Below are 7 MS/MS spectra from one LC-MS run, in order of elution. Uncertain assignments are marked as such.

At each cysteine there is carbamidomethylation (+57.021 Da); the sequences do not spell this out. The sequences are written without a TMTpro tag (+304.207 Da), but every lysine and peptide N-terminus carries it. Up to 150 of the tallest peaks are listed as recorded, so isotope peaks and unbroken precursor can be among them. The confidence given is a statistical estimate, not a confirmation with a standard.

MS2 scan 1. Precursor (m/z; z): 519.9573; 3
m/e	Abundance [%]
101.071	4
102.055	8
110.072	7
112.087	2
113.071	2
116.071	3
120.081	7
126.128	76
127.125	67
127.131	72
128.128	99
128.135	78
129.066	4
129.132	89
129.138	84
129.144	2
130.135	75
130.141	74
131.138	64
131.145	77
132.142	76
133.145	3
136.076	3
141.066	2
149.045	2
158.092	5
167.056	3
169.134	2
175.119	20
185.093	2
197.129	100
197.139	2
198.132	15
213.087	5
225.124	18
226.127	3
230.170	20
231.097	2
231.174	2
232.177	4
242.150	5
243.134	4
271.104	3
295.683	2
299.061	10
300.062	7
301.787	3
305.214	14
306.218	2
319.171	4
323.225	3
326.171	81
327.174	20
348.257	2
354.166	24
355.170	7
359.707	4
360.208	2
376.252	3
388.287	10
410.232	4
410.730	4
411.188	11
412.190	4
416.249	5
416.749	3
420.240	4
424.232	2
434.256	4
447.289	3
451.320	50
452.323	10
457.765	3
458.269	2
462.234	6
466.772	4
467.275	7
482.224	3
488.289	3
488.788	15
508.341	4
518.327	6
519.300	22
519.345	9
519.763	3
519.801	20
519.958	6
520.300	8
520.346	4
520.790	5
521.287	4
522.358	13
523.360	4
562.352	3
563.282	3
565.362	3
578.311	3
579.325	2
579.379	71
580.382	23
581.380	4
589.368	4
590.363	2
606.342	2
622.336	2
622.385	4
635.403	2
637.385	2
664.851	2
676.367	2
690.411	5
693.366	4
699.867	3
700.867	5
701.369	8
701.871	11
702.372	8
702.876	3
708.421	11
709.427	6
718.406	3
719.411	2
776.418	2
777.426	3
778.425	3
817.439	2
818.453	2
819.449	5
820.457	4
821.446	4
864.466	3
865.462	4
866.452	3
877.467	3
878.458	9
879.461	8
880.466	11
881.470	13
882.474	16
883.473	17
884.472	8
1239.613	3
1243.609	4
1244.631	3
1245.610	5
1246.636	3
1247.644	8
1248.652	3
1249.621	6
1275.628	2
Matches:
#1 ERQEMEK: likely
Fragment annotation: Imm-Q (101.071), Imm-E (102.055), Imm-R-NH3 (112.087), tag reporter (126.128), tag reporter (127.125), tag reporter (127.131), tag reporter (128.128), tag reporter (128.135), tag reporter (129.132), tag reporter (129.138), tag reporter (129.144), tag reporter (130.135), tag reporter (130.141), tag reporter (131.138), tag reporter (131.145), tag reporter (132.142), tag reporter (133.145), b2^2 (295.683), cleaved tag (305.214), cleaved tag isotope (306.218), b3^2 (359.707), b3^2 isotope (360.208), b4^2 (424.232), b1 (434.256), y1 (451.320), y1 isotope (452.323), prec^3 (519.958), y2-H2O (562.352), b2 (590.363), a3 (690.411), b3 (718.406), b3 isotope (719.411)

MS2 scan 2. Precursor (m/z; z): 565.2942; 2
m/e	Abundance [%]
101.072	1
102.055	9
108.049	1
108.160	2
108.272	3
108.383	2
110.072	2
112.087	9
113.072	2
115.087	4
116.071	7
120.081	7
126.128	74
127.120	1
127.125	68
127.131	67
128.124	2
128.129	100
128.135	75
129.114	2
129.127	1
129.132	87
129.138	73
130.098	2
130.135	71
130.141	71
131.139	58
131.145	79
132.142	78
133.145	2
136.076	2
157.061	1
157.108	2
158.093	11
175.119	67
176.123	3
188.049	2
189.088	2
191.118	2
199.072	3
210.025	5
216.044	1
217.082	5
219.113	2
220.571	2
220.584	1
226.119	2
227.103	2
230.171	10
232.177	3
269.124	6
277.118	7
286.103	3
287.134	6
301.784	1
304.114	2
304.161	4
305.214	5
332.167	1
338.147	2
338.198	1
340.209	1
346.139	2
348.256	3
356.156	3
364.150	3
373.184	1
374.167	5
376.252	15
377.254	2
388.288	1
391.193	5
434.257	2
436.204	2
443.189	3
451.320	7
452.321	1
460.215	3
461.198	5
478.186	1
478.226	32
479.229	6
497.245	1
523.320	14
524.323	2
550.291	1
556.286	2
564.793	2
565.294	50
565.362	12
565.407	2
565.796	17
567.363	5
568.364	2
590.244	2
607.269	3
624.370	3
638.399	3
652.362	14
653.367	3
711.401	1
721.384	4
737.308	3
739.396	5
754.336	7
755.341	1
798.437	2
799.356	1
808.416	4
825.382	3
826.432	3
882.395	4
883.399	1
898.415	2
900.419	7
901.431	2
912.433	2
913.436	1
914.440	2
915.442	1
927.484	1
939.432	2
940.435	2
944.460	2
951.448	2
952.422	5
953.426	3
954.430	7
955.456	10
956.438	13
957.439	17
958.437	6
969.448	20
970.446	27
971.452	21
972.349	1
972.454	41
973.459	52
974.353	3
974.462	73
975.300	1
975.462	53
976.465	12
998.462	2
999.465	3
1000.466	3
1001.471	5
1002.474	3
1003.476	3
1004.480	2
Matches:
#1 AFESSER: confident
PTMs: only the fixed ones
Calculated mass: 1128.5736 Da
Error: +0.2 ppm
Fragment annotation: Imm-E (102.055), Imm-R-NH3 (112.087), Imm-F (120.081), tag reporter (126.128), tag reporter (127.120), tag reporter (127.125), tag reporter (127.131), tag reporter (128.124), tag reporter (128.129), tag reporter (128.135), Imm-R (129.114), tag reporter (129.127), tag reporter (129.132), tag reporter (129.138), tag reporter (130.135), tag reporter (130.141), tag reporter (131.139), tag reporter (131.145), tag reporter (132.142), tag reporter (133.145), y1-H2O (157.108), y1-NH3 (158.093), y1 (175.119), y1 isotope (176.123), internal-ESS-H2O (286.103), y2-NH3 (287.134), internal-ESS (304.114), y2 (304.161), cleaved tag (305.214), internal-FES-H2O (346.139), a1 (348.256), internal-FES (364.150), y3-H2O (373.184), y3-NH3 (374.167), b1 (376.252), b1 isotope (377.254), y3 (391.193), y4-H2O (460.215), y4-NH3 (461.198), y4 (478.226), y4 isotope (479.229), b2 (523.320), b2 isotope (524.323), prec-H2O^2 (556.286), prec^2 (565.294), prec^2 isotope (565.796), y5-NH3 (590.244), y5 (607.269), a3 (624.370), b3 (652.362), b3 isotope (653.367), a4 (711.401), b4-H2O (721.384), y6-NH3 (737.308), b4 (739.396), y6 (754.336), y6 isotope (755.341), a5 (798.437), b5-H2O (808.416), b5 (826.432)

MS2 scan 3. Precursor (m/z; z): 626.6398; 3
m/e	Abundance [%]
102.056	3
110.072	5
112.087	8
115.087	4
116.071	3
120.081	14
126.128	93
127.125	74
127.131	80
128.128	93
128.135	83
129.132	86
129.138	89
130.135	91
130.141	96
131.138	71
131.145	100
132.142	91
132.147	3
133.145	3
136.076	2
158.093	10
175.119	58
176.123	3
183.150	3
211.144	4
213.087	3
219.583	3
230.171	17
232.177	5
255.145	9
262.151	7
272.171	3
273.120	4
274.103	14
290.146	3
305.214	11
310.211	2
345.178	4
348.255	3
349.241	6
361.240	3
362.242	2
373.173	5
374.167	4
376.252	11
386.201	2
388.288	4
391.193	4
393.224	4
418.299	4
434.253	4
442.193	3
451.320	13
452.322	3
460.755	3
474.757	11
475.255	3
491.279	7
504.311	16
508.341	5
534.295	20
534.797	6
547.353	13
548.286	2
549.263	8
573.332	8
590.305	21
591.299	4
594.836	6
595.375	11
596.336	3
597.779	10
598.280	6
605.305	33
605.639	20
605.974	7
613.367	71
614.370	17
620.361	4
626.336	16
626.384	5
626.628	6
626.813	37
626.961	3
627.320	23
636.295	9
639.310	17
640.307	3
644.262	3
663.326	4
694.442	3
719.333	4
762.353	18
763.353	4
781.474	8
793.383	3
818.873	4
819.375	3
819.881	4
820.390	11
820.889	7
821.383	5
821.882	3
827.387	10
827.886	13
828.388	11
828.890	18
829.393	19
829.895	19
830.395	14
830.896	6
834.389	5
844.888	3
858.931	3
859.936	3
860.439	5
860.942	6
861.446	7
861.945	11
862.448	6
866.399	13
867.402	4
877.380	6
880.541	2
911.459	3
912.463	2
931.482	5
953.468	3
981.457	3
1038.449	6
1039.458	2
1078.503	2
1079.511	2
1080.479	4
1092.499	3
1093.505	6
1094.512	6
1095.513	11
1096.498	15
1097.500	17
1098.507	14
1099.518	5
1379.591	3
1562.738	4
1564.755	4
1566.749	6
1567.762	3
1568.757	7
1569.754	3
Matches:
#1 ISDRGDFM[Oxidation]SGTTDR: confident
PTMs: oxidation on M8
Calculated mass: 1876.8910 Da
Error: +3.5 ppm
Fragment annotation: Imm-R-NH3 (112.087), Imm-F (120.081), tag reporter (126.128), tag reporter (127.125), tag reporter (127.131), tag reporter (128.128), tag reporter (128.135), tag reporter (129.132), tag reporter (129.138), tag reporter (130.135), tag reporter (130.141), tag reporter (131.138), tag reporter (131.145), tag reporter (132.142), tag reporter (132.147), tag reporter (133.145), y1-NH3 (158.093), y1 (175.119), y1 isotope (176.123), y2-NH3 (273.120), y2 (290.146), cleaved tag (305.214), y3-NH3 (374.167), y3 (391.193), b1 (418.299), b6^2 (474.757), b6^2 isotope (475.255), b7^2 (548.286), y5 (549.263), prec-CH4SO^3 (605.305), prec-CH4SO^3 isotope (605.639), prec-CH4SO^3 2nd isotope (605.974), b3 (620.361), y6 (636.295), y7-CH4SO (719.333), y8-CH4SO (866.399), y8-CH4SO isotope (867.402), b6-NH3 (931.482), y10-CH4SO (1038.449), y10-CH4SO isotope (1039.458)

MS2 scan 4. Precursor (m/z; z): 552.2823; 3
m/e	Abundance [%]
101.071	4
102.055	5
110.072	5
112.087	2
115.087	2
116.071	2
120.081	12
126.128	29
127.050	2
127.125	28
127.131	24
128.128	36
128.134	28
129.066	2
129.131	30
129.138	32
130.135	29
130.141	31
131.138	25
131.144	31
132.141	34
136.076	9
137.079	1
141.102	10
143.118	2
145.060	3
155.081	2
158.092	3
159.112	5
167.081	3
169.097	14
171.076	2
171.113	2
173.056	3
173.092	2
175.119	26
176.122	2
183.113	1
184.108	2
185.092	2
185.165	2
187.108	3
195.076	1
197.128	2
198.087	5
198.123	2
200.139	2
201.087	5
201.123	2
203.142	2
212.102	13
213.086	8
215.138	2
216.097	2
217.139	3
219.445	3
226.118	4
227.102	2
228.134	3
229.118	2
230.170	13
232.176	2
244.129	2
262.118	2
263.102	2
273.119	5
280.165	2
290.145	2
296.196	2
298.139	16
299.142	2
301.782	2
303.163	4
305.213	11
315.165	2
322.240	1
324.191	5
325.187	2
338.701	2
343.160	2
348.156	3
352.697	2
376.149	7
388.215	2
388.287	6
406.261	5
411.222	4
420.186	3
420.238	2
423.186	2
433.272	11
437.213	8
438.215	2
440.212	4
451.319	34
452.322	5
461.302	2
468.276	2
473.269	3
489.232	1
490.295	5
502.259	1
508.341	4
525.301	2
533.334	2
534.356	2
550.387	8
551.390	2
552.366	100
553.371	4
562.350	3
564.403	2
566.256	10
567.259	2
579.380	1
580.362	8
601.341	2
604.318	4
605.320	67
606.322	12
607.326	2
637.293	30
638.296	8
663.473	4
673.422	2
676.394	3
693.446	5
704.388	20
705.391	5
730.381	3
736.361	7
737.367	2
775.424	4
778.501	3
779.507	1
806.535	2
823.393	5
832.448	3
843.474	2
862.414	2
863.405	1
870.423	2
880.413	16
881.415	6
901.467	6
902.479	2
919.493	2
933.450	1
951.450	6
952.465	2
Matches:
#1 QGDVAGSVAEFDR: confident
PTMs: only the fixed ones
Calculated mass: 1653.8283 Da
Error: -2.0 ppm
Fragment annotation: Imm-Q (101.071), Imm-E (102.055), Imm-R-NH3 (112.087), Imm-F (120.081), tag reporter (126.128), internal-GS-H2O (127.050), tag reporter (127.125), tag reporter (127.131), tag reporter (128.128), tag reporter (128.134), internal-AG (129.066), tag reporter (129.131), tag reporter (129.138), tag reporter (130.135), tag reporter (130.141), tag reporter (131.138), tag reporter (131.144), tag reporter (132.141), internal-VA-CO (143.118), internal-GS (145.060), y1-NH3 (158.092), internal-SV-CO (159.112), internal-SV-H2O (169.097), internal-VA (171.113), internal-GD (173.056), internal-AE-CO (173.092), y1 (175.119), y1 isotope (176.122), internal-SV (187.108), internal-AGS-H2O (198.087), internal-AE (201.087), internal-AGS (216.097), internal-GSV-H2O (226.118), internal-VAG (228.134), internal-GSV (244.129), internal-FD (263.102), y2-NH3 (273.119), y2 (290.145), cleaved tag (305.213), internal-VAGS (315.165), internal-GDVA (343.160), internal-AEF (348.156), y3-NH3 (420.186), b1 (433.272), y3 (437.213), y3 isotope (438.215), b2-NH3 (473.269), b2 (490.295), y4 (566.256), y4 isotope (567.259), b3 (605.320), b3 isotope (606.322), b3 2nd isotope (607.326), y5 (637.293), y5 isotope (638.296), a4 (676.394), b4 (704.388), b4 isotope (705.391), y6 (736.361), y6 isotope (737.367), b5 (775.424), y7 (823.393), b6 (832.448), y8 (880.413), y8 isotope (881.415), b7-H2O (901.467), y9 (951.450)

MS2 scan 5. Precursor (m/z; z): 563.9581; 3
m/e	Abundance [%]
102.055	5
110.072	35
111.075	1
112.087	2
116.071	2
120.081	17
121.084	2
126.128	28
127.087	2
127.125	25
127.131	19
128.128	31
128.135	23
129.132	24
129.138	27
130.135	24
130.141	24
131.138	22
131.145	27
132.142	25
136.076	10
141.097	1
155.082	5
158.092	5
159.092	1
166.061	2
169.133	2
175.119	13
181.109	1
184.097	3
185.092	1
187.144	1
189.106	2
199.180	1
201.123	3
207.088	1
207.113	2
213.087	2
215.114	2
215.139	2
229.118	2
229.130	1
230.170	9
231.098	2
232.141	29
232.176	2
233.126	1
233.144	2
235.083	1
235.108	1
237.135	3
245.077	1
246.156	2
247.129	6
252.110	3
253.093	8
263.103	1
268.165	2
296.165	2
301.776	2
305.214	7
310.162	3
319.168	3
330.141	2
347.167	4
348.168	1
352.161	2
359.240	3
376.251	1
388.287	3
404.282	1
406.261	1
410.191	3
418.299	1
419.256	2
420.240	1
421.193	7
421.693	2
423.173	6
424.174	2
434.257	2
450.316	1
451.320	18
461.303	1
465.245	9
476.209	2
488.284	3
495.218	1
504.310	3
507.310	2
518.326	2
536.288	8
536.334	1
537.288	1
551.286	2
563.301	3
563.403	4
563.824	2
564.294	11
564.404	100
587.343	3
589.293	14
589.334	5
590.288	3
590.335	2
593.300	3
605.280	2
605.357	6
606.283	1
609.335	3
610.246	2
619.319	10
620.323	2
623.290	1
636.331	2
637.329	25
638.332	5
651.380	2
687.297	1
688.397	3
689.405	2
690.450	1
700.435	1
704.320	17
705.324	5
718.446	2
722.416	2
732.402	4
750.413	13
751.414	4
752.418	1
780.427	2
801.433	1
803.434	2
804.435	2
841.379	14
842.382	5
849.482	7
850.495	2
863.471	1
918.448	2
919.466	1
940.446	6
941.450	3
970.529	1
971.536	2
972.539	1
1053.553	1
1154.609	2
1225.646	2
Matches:
#1 CATIVHDLEDGR: confident
PTMs: only the fixed ones
Calculated mass: 1688.8477 Da
Error: +2.8 ppm
Fragment annotation: Imm-E (102.055), Imm-H (110.072), Imm-H isotope (111.075), Imm-R-NH3 (112.087), tag reporter (126.128), tag reporter (127.125), tag reporter (127.131), tag reporter (128.128), tag reporter (128.135), tag reporter (129.132), tag reporter (129.138), tag reporter (130.135), tag reporter (130.141), tag reporter (131.138), tag reporter (131.145), tag reporter (132.142), y1-NH3 (158.092), y1 (175.119), internal-TI-CO (187.144), internal-DL-CO (201.123), y2-NH3 (215.114), internal-TI (215.139), internal-DL (229.118), y2 (232.141), y2 isotope (233.144), internal-VH (237.135), internal-ED (245.077), internal-HD (253.093), cleaved tag (305.214), y3-NH3 (330.141), y3 (347.167), y3 isotope (348.168), internal-VHD (352.161), y7^2 (421.193), y7^2 isotope (421.693), b1 (465.245), y4 (476.209), internal-HDLE (495.218), b7^2 (551.286), y5 (589.293), a3 (609.335), b3-H2O (619.319), b3-H2O isotope (620.323), b3 (637.329), b3 isotope (638.332), y6-NH3 (687.297), y6 (704.320), y6 isotope (705.324), a4 (722.416), b4-H2O (732.402), b4 (750.413), b4 isotope (751.414), b4 2nd isotope (752.418), y7 (841.379), y7 isotope (842.382), b5 (849.482), y8 (940.446), y8 isotope (941.450)

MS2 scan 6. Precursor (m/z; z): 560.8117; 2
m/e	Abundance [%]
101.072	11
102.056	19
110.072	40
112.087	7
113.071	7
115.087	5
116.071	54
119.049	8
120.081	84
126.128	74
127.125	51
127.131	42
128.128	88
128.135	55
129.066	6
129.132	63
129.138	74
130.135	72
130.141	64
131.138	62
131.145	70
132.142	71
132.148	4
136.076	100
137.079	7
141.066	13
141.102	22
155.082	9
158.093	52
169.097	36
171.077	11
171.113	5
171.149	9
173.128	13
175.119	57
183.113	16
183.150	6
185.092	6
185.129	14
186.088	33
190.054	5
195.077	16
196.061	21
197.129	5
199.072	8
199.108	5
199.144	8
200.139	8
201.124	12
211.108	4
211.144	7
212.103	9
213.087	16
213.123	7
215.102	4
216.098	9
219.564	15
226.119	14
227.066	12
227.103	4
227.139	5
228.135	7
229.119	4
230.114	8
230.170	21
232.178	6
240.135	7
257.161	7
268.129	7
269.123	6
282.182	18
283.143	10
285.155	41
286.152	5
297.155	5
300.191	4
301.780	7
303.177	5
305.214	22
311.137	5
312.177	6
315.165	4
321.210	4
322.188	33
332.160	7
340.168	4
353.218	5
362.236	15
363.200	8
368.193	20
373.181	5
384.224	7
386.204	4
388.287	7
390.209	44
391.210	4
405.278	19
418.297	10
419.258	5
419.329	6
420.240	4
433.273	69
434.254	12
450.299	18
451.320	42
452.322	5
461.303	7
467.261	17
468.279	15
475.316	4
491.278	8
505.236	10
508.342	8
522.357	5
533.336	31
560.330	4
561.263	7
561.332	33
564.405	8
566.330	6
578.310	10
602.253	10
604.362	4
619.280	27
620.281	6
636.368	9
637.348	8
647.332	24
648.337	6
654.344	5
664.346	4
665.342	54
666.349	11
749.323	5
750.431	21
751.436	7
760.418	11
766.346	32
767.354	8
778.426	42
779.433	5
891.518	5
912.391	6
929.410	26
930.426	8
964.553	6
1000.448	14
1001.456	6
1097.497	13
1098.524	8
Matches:
#1 EGSSLLNP: probable
PTMs: only the fixed ones
Calculated mass: 1119.6096 Da
Error: -0.7 ppm
Fragment annotation: Imm-E (102.056), y1 (116.071), tag reporter (126.128), tag reporter (127.125), tag reporter (127.131), tag reporter (128.128), tag reporter (128.135), tag reporter (129.132), tag reporter (129.138), tag reporter (130.135), tag reporter (130.141), tag reporter (131.138), tag reporter (131.145), tag reporter (132.142), tag reporter (132.148), y2-H2O (212.103), y2-NH3 (213.087), y2 (230.114), cleaved tag (305.214), b1 (434.254), b2 (491.278), b3 (578.310), a4 (637.348), b4-H2O (647.332), b4-H2O isotope (648.337), b4 (665.342), b4 isotope (666.349), a5 (750.431), a5 isotope (751.436), b5-H2O (760.418), b5 (778.426), b5 isotope (779.433), b6 (891.518)

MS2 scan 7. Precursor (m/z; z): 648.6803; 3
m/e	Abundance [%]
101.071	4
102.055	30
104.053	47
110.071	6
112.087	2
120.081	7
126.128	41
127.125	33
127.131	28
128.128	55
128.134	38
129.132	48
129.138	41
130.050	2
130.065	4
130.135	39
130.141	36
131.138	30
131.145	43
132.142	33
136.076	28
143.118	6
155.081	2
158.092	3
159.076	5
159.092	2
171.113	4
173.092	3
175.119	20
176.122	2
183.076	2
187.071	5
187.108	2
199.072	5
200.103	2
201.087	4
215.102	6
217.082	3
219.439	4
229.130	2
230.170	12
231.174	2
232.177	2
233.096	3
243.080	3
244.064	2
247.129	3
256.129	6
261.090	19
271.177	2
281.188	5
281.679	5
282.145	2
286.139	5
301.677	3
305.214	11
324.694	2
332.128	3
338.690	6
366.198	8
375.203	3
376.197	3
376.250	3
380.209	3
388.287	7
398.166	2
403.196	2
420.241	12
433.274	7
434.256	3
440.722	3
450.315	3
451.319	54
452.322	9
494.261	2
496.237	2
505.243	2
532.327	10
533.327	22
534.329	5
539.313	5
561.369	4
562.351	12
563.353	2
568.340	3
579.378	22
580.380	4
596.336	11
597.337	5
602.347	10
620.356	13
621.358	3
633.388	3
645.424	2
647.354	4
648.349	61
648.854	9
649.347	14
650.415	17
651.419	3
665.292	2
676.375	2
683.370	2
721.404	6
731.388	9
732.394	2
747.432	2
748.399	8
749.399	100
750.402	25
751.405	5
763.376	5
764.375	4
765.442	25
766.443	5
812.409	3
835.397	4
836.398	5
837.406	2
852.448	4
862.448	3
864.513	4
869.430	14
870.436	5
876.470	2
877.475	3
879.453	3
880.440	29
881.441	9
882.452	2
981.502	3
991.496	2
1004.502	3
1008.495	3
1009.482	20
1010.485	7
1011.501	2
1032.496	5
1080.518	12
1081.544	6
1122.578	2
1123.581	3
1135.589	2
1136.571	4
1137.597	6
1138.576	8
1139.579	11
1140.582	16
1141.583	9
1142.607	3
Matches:
#1 DLSEMEAVDAQK: confident
PTMs: only the fixed ones
Calculated mass: 1943.0167 Da
Error: +1.2 ppm
Fragment annotation: Imm-Q (101.071), Imm-E (102.055), Imm-M (104.053), tag reporter (126.128), tag reporter (127.125), tag reporter (127.131), tag reporter (128.128), tag reporter (128.134), tag reporter (129.132), tag reporter (129.138), tag reporter (130.135), tag reporter (130.141), tag reporter (131.138), tag reporter (131.145), tag reporter (132.142), internal-AV-CO (143.118), internal-DA-CO (159.076), internal-AV (171.113), internal-EA-CO (173.092), internal-EA-H2O (183.076), internal-DA (187.071), internal-VD-CO (187.108), internal-SE-H2O (199.072), internal-AQ (200.103), internal-EA (201.087), internal-VD (215.102), internal-SE (217.082), internal-EM-CO (233.096), internal-EM-H2O (243.080), internal-EM (261.090), y2-NH3^2 (281.679), internal-AVD (286.139), cleaved tag (305.214), internal-MEA (332.128), b1 (420.241), y1 (451.319), y1 isotope (452.322), b2 (533.327), b2 isotope (534.329), y2-H2O (561.369), y2-NH3 (562.351), y2-NH3 isotope (563.353), y2 (579.378), y2 isotope (580.380), b3-H2O (602.347), b3 (620.356), b3 isotope (621.358), y3-NH3 (633.388), y3 (650.415), y3 isotope (651.419), a4 (721.404), b4-H2O (731.388), b4-H2O isotope (732.394), y4-H2O (747.432), b4 (749.399), b4 isotope (750.402), b4 2nd isotope (751.405), y4 (765.442), y4 isotope (766.443), a5 (852.448), y5 (864.513), b5 (880.440), b5 isotope (881.441), b5 2nd isotope (882.452), b6 (1009.482), b6 isotope (1010.485), b7 (1080.518)

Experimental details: The biological material was derived from Arabidopsis thaliana. The sample: material: seedlings; medium: MS solid medium. Enzymatic digestion was performed using trypsin. Spectra were acquired by HCD fragmentation; the instrument was Q Exactive HF.